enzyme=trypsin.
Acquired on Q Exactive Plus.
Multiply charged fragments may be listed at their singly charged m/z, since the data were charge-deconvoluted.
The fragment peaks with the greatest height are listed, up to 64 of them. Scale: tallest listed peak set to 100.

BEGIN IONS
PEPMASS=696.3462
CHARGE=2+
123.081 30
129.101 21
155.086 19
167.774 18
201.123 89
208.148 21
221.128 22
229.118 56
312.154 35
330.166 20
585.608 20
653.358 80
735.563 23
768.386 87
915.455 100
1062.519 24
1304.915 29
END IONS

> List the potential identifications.
DLTFFN(deam)LTYTR
Probability: 99%
Not ruled out: none close

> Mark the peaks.
653.358	y5
768.386	y6
915.455	y7
1062.519	y8
229.118	b2
330.166	b3
312.154	b3-H2O
201.123	a2